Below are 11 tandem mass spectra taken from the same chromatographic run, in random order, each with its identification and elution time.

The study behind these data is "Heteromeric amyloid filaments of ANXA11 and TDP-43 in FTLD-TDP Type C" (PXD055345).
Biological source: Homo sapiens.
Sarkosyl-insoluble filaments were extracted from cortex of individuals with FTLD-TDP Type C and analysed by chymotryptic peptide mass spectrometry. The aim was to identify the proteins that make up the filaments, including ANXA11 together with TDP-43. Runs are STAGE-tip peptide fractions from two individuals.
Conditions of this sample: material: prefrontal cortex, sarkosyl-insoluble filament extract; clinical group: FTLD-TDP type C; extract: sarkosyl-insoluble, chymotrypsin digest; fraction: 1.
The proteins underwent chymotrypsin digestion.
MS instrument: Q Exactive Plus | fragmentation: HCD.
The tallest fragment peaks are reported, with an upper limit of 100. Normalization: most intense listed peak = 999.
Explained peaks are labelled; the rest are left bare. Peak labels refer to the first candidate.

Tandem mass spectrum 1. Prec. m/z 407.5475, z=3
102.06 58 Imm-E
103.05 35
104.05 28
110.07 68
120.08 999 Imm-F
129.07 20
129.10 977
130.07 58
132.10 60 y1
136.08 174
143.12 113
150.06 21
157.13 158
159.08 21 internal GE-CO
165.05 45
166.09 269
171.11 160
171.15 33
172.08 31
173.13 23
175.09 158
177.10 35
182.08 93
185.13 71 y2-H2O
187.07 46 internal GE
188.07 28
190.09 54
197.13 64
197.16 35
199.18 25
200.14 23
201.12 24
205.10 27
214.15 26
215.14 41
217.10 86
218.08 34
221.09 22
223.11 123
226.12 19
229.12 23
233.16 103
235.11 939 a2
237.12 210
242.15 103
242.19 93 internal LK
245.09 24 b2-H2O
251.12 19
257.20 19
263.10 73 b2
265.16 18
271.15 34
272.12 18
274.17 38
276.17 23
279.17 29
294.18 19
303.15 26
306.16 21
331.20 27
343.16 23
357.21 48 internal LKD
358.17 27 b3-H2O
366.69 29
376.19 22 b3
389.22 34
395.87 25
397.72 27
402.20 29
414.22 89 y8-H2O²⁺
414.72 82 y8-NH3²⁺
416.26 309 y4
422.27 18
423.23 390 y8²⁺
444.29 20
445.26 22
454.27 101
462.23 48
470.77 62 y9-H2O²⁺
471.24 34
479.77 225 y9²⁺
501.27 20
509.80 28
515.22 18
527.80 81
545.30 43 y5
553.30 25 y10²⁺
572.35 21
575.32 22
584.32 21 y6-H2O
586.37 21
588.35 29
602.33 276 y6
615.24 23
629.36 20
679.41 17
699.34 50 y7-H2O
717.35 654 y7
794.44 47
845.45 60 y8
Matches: {"DFLKDGEGRAL": "99%"}
RT (min): 58.5

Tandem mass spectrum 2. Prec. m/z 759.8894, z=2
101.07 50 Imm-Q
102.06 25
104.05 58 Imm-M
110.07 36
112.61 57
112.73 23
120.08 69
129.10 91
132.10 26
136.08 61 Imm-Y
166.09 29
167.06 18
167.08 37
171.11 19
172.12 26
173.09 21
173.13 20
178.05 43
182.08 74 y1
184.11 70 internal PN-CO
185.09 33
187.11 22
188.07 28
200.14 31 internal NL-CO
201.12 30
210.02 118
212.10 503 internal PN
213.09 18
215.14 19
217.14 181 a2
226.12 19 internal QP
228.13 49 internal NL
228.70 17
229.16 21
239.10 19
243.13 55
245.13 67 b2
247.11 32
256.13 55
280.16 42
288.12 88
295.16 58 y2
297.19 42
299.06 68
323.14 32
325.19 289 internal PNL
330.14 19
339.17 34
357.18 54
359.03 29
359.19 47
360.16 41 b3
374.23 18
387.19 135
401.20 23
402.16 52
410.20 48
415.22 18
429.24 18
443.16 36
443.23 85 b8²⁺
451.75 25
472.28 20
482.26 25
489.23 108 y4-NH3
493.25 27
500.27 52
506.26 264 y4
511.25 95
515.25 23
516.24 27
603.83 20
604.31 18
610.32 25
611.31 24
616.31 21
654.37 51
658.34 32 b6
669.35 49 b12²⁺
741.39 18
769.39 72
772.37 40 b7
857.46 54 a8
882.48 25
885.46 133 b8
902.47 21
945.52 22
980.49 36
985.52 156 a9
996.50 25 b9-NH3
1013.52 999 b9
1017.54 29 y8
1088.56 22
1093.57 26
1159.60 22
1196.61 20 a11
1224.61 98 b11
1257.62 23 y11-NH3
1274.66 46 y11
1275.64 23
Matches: {"MLDAARNLQPNLY": "99%"}
RT (min): 81.1

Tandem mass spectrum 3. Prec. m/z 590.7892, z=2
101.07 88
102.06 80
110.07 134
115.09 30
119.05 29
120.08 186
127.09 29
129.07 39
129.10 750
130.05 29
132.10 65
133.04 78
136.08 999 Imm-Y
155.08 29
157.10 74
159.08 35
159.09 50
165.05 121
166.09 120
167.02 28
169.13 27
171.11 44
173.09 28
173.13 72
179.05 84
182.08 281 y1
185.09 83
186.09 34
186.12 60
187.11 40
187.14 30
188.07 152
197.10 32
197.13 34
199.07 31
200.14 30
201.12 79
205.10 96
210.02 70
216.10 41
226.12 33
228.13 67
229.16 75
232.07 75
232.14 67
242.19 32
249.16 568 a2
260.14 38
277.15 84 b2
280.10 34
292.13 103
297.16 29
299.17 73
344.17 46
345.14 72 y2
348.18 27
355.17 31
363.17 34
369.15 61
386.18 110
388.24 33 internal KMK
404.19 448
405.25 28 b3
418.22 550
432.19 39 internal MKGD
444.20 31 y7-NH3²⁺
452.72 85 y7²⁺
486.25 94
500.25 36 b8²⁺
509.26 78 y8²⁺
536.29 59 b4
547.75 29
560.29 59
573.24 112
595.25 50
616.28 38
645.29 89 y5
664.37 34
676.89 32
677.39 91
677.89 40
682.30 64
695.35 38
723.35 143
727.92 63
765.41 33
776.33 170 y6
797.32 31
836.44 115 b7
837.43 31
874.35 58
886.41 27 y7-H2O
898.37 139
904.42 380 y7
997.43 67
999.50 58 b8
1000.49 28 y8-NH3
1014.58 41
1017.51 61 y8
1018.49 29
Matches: {"YLKMKGDYY": "99%"}
RT (min): 42.9

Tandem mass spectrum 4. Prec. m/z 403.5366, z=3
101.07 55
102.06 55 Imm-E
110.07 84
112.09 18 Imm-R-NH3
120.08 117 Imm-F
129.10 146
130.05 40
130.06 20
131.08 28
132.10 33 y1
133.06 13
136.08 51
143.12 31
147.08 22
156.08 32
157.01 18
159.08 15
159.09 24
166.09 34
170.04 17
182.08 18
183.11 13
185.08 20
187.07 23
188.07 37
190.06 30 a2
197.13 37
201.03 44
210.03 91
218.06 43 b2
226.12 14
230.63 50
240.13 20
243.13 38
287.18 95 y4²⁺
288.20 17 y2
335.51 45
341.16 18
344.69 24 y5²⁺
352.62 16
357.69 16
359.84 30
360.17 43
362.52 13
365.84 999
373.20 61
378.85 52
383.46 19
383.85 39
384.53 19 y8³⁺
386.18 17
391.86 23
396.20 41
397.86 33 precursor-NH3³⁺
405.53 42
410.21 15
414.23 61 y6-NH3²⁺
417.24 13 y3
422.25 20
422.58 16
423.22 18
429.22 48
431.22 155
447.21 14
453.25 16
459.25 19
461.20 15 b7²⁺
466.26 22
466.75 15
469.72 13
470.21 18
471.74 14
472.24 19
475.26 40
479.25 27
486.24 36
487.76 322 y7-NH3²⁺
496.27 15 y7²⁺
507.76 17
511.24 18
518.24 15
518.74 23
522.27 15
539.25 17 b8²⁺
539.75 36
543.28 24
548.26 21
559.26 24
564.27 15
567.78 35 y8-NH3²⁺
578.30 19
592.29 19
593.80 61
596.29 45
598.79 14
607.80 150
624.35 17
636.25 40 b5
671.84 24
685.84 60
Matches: {"GC[Carbamidomethyl]FRDRERL": "99%"}
RT (min): 19.9

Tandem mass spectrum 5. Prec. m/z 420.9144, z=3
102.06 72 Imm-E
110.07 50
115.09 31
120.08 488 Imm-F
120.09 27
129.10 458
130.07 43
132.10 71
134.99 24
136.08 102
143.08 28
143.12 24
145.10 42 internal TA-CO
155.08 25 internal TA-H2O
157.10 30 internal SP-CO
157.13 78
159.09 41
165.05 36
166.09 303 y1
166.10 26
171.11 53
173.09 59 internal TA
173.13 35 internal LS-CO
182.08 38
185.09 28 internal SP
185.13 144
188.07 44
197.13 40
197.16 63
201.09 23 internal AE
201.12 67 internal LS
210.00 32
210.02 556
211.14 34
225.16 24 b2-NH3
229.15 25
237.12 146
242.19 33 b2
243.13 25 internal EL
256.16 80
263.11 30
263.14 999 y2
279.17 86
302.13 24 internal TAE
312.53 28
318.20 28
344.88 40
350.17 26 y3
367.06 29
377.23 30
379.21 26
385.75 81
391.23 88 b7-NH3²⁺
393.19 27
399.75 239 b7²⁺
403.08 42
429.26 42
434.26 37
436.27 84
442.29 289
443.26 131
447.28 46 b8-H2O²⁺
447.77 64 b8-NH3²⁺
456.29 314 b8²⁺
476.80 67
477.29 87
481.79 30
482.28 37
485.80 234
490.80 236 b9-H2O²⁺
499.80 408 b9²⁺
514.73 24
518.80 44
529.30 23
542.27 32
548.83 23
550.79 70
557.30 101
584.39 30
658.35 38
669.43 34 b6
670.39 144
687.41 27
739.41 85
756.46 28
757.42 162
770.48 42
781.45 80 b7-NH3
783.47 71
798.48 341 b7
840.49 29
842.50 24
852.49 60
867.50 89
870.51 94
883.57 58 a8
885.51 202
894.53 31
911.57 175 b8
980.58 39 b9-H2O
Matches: {"KIVRTAELSPF": "99%"}
RT (min): 62.9

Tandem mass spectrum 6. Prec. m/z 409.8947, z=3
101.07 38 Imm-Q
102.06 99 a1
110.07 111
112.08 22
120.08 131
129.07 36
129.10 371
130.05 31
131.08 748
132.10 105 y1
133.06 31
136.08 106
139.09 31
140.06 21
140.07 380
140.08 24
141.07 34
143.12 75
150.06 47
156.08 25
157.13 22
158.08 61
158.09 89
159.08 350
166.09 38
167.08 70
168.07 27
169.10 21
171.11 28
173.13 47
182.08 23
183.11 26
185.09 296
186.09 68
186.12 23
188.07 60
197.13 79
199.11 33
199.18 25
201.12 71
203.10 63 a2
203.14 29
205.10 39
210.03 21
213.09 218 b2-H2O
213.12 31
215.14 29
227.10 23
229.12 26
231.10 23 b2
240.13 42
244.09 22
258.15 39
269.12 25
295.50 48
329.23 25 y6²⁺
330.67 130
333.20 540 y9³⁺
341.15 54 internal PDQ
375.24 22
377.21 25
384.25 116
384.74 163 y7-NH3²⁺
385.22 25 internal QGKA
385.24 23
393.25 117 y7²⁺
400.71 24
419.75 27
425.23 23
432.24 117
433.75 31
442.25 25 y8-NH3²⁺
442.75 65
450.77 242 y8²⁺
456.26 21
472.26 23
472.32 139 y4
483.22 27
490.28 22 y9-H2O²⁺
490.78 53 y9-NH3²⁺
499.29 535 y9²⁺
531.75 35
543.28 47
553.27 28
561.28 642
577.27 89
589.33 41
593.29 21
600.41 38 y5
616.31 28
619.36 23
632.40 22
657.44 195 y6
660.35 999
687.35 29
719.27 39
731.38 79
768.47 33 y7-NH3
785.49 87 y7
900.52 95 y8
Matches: {"ETPDQGKARLL": "99%"}
Apparently also in the isolation window: SAVERAW, 2+, precursor 409.71. Ions: 159.08 = b2, 205.10 = y1, 258.15 = b3, 432.24 = y3, 561.28 = y4, 660.35 = y5, 731.38 = y6
RT (min): 33.0

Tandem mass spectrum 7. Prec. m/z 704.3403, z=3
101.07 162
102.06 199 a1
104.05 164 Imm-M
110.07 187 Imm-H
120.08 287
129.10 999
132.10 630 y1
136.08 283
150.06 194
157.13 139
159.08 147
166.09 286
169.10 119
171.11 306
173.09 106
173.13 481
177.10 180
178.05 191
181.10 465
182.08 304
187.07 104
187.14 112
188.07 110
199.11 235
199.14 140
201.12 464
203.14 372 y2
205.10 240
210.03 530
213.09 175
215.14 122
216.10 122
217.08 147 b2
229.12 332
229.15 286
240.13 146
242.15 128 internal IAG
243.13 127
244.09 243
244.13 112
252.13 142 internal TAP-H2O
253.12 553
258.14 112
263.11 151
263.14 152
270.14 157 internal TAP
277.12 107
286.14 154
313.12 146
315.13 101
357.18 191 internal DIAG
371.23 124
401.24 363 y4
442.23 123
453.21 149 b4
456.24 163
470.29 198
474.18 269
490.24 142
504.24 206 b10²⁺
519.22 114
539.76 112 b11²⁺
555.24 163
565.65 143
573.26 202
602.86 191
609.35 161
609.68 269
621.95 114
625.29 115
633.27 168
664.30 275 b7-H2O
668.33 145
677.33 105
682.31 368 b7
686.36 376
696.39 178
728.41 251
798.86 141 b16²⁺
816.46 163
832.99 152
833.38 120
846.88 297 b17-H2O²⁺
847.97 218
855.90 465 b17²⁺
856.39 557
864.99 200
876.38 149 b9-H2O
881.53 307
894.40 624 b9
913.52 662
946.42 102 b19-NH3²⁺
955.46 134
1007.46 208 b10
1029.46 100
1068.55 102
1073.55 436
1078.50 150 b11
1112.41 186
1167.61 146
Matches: {"ESVHGTAPDIAGKDM[Oxidation]ANPTAL": "99%"}
RT (min): 54.3

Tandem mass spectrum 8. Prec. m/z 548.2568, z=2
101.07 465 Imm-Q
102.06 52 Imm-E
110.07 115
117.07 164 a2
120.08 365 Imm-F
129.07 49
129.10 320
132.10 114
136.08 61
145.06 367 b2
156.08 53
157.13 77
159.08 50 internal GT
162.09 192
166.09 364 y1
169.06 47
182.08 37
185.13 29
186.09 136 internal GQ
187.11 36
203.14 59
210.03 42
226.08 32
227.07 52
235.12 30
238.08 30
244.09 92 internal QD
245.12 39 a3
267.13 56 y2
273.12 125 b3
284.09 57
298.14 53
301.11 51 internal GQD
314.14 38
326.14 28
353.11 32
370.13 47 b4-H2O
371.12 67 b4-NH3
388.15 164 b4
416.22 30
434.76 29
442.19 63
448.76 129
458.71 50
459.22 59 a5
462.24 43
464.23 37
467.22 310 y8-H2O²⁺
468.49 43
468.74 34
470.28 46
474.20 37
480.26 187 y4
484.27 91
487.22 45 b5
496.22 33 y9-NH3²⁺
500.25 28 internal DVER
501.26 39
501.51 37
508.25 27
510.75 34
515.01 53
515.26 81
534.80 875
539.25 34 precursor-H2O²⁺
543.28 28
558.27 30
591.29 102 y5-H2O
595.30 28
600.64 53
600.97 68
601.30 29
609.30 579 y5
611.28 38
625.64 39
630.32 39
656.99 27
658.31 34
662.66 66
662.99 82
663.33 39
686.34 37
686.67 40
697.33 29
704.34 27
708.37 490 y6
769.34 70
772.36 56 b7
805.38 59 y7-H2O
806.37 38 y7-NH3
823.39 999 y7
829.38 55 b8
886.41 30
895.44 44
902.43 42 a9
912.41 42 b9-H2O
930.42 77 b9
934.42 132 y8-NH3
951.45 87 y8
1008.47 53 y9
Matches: {"SGQDVERGTF": "99%"}
RT (min): 29.4

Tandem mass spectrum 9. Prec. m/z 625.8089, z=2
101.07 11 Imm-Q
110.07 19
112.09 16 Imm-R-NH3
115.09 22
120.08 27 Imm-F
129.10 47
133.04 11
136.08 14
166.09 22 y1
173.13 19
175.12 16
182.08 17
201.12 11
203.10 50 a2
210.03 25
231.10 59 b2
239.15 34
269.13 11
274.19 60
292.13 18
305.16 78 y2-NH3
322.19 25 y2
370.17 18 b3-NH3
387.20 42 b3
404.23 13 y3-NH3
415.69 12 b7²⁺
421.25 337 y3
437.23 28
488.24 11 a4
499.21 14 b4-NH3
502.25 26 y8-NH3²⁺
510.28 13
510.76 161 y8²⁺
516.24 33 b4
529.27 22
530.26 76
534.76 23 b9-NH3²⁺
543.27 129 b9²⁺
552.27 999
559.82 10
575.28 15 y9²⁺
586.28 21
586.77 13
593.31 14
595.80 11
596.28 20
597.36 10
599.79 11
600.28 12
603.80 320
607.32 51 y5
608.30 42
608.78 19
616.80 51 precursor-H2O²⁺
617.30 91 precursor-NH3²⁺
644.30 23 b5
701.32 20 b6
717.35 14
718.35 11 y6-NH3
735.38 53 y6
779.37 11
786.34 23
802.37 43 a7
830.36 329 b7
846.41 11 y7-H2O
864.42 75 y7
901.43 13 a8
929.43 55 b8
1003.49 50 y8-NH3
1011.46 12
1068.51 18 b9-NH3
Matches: {"TEREQGEVRF": "99%"}
RT (min): 28.2

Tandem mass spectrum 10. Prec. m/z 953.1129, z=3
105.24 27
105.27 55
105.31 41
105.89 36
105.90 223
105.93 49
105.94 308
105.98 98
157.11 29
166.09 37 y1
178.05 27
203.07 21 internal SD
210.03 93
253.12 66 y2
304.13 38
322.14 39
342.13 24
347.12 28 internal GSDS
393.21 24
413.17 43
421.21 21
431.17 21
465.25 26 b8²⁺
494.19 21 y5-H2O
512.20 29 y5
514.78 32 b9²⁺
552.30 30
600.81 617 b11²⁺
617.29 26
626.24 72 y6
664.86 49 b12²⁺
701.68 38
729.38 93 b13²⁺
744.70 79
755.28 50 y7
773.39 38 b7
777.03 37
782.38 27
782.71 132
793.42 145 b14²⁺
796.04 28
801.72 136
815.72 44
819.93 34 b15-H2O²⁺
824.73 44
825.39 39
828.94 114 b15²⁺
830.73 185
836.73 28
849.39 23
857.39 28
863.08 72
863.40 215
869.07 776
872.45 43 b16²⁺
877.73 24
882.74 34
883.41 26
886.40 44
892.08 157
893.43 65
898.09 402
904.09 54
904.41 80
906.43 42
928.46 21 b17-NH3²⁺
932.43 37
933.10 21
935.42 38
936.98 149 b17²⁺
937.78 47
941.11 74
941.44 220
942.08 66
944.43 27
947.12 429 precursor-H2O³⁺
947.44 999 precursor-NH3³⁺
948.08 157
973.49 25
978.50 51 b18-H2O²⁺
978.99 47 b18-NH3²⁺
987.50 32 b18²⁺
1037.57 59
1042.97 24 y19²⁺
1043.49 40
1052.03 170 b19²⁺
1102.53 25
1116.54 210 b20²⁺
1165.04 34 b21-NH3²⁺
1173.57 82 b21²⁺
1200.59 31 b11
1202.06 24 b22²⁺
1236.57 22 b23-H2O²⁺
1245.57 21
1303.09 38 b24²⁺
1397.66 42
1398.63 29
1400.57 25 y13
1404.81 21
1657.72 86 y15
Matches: {"RAGVYPERVGDKEKASETEENGSDSF": "99%"}
RT (min): 35.6

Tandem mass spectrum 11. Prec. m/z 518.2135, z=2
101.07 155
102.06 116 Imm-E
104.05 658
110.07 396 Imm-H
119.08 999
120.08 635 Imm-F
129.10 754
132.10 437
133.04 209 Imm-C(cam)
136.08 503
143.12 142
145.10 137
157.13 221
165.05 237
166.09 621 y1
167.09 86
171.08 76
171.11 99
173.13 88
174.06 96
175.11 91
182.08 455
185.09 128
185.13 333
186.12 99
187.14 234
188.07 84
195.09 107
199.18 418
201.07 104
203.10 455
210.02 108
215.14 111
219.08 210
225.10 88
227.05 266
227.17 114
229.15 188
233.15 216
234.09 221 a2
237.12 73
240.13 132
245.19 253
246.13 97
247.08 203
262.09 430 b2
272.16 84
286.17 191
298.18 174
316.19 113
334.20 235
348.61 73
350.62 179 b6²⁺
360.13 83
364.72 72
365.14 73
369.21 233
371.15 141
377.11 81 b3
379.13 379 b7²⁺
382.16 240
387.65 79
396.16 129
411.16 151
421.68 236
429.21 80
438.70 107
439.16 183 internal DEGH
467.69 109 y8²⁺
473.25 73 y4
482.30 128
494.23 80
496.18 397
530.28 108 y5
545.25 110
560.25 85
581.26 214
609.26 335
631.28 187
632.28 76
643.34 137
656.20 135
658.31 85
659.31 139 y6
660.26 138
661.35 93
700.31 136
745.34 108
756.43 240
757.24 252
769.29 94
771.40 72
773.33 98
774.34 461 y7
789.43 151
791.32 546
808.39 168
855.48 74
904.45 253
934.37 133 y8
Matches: {"TC[Carbamidomethyl]DEGHGIF": "99%"}
RT (min): 45.5